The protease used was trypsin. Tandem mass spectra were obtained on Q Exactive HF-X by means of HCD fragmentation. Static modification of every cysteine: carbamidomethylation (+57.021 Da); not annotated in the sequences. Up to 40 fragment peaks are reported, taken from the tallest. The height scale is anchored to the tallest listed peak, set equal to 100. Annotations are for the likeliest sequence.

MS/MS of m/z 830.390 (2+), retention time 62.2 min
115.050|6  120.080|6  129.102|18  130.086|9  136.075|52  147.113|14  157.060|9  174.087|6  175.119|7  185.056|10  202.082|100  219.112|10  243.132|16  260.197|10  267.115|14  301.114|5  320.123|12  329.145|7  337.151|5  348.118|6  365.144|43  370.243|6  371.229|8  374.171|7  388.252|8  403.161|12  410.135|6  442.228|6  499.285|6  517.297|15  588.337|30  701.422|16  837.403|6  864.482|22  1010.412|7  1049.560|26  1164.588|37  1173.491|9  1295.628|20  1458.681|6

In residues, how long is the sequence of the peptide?
It has 14 residues.

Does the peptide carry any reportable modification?
None.

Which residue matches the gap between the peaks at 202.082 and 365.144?
Observed difference: 163.062. Matching residue: tyrosine (Y). Residue mass: 163.063.

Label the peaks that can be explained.
147.113 y1 +K, 260.197 y2 +I, 388.252 y3 +Q, 517.297 y4 +E, 588.337 y5 +A, 701.422 y6 +L, 864.482 y7 +Y, 1049.560 y9 +GQ, 1164.588 y10 +D, 1295.628 y11 +M, 1458.681 y12 +Y, 202.082 b2 +SN, 365.144 b3 +Y, 129.102 y1-18, 130.086 y1-17, 370.243 y3-18, 371.229 y3-17, 499.285 y4-18, 185.056 b2-17, 348.118 b3-17, 174.087 a2, 337.151 a3, 301.114 int(DGQ), 329.145 int(AEQ), 410.135 int(YMD), 442.228 int(LAEQ), 136.075 Imm-Y

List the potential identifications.
SNYMDGQYLAEQIK 0.99